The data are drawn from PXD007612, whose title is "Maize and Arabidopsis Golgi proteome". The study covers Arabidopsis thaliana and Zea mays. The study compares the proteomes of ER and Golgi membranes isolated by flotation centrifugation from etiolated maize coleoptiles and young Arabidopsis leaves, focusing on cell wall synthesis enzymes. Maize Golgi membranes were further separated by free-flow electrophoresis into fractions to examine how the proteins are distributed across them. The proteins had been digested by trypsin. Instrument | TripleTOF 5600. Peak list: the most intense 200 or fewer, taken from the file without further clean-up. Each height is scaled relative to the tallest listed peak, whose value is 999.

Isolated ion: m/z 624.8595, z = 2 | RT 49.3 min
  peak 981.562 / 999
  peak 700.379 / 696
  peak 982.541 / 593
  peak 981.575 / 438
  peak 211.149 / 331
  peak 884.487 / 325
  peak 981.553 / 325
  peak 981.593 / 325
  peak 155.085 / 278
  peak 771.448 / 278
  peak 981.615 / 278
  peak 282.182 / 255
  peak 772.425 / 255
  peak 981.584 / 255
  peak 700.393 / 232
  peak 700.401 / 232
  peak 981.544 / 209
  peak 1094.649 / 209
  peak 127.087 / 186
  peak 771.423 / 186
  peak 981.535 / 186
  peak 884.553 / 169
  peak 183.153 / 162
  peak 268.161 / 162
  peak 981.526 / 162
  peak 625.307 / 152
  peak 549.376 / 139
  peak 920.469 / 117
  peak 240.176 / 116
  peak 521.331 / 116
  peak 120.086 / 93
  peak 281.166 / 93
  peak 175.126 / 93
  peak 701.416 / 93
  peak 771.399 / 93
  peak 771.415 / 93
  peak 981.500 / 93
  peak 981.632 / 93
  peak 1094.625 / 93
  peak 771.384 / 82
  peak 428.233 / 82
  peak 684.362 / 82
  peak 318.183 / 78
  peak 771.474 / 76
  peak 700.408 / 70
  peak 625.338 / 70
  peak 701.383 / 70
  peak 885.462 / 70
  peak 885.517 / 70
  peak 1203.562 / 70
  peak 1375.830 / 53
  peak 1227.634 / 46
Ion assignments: 700.379 -> y5, 771.415 -> y6 +A, 884.487 -> y7 +L, 981.553 -> y8 +P, 1094.625 -> y9 +L, 155.085 -> b2 +GP, 268.161 -> b3 +L, 127.087 -> a2, 240.176 -> a3, 282.182 -> int. PLA
Ranking:
1. GPLPLAPLWER, probability 99%
Calculated monoisotopic mass: 1247.7026 Da | Mass error: +1.4 ppm | Share of listed intensity explained: 25% | Cleavages seen: 5 of 10